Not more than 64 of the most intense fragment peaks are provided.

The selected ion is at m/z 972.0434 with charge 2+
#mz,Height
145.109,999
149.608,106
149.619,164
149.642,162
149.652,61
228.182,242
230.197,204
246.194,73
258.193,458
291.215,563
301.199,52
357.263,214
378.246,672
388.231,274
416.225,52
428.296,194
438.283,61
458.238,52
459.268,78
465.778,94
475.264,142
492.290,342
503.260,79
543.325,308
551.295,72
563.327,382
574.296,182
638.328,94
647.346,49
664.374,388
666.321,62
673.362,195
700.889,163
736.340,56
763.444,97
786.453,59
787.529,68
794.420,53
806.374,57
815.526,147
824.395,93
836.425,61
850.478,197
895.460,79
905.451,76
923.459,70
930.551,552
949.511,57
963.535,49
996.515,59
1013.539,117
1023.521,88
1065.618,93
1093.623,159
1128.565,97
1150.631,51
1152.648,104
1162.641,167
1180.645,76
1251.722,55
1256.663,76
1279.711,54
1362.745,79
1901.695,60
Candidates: {"[+144.1021]-IVADK[+144.1021]DYSVTANSK[+144.1021]": 0.99}
Monoisotopic mass: 1942.0737 Da | Explained intensity: 78% | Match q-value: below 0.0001 | Taxon: Mus musculus | Measured neutral mass: 1942.072 Da | Residues whose order the peaks leave open: none
Interpreted peaks: 291.215 is y(1)+, 378.246 is y(2)+, 492.290 is y(3)+, 563.327 is y(4)+, 664.374 is y(5)+, 763.444 is y(6)+, 850.478 is y(7)+, 1013.539 is y(8)+, 1128.565 is y(9)+, 700.889 is y(10)++, 258.193 is b(1)+, 357.263 is b(2)+, 428.296 is b(3)+, 543.325 is b(4)+, 815.526 is b(5)+, 930.551 is b(6)+, 1093.623 is b(7)+, 1180.645 is b(8)+, 1279.711 is b(9)+, 475.264 is y(3)-NH3+, 647.346 is y(5)-NH3+, 996.515 is y(8)-NH3+, 1162.641 is b(8)-H2O+, 1362.745 is b(10)-H2O+, 230.197 is a(1)+, 787.529 is a(5)+, 1065.618 is a(7)+, 1152.648 is a(8)+, 1251.722 is a(9)+, 963.535 is parent-NH3++, 388.231 is internal DK[+144.1021], 459.268 is internal ADK[+144.1021], 503.260 is internal DK[+144.1021]D, 551.295 is internal K[+144.1021]DY, 574.296 is internal ADK[+144.1021]D, 638.328 is internal K[+144.1021]DYS, 666.321 is internal DK[+144.1021]DY, 145.109 is cleaved tag

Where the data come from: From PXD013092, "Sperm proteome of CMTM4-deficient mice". Sample species: Mus musculus. Recorded for this sample: material: sperm; itraq mix: Cmtm4 knockout and wild type. The peptides result from digestion with trypsin. MS used: Q Exactive.